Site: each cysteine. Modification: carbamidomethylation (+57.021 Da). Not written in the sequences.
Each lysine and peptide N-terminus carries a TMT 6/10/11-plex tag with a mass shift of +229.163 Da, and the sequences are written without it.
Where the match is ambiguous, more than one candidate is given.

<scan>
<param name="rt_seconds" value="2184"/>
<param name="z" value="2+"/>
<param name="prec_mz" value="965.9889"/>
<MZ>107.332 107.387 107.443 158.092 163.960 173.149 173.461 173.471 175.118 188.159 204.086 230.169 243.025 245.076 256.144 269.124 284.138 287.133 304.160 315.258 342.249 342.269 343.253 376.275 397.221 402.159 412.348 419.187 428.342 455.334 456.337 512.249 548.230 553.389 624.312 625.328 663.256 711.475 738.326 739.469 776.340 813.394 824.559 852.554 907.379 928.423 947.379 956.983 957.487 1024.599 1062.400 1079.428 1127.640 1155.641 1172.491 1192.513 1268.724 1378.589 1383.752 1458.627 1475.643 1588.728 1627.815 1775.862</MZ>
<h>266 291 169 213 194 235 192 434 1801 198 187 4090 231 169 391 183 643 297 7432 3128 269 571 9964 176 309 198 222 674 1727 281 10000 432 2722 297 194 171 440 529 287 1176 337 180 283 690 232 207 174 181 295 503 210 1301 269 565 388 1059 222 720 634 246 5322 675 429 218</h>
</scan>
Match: LLPWLDGMLDEDER [99%]
Modifications: only the fixed ones | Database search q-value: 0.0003 | Residues the ladder does not order: D6-G7
What each peak is: b(2)+ 456.337; b(1)+ 343.253; y(2)+ 304.160; y(12)+ 1475.643; intact tag 230.169; a(1)+ 315.258; y(4)+ 548.230; y(1)+ 175.118; a(2)+ 428.342; y(9)+ 1079.428; b(4)+ 739.469; y(10)+ 1192.513; y(11)+ 1378.589; b(5)+ 852.554; y(13)+ 1588.728; y(3)+ 419.187; internal-PW 284.138; b(10)+ 1383.752; b(8)+ 1155.641; a(4)+ 711.475; b(7)+ 1024.599; y(5)+ 663.256; internal-PWLD 512.249; b(12)+ 1627.815; internal-PW-CO 256.144; y(6)+ 776.340; internal-LPW 397.221; b(3)+ 553.389; y(2)-NH3+ 287.133; parent-H2O++ isotope 957.487; y(12)++ 738.326; a(5)+ 824.559; a(8)+ 1127.640; y(12)-NH3+ 1458.627; y(7)+ 907.379; b(9)+ 1268.724; y(1)-NH3+ 158.092; y(9)-NH3+ 1062.400; y(3)-NH3+ 402.159; parent-H2O++ 956.983; y(8)-NH3+ 947.379; internal-DE 245.076

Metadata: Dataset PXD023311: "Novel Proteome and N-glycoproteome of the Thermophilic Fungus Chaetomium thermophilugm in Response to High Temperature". The sample is from Thermochaetoides thermophila. The study asks how the thermophilic fungus Chaetomium thermophilum adapts to high temperature. Mycelia grown for 3 days at the minimum, optimum and maximum growth temperatures (30, 50 and 55 °C) were compared by TMT-labelled quantitative proteomics and HILIC-enriched N-glycoproteomics. Conditions of this sample: strain: CGMCC 3.17990; material: mycelium; medium: CCM medium; time: 3 days growth; temperature: 30, 50 and 55 °C mixed in one TMT set; fraction: 11. The protease here was trypsin. Precursors were fragmented using HCD; instrument: Q Exactive Plus.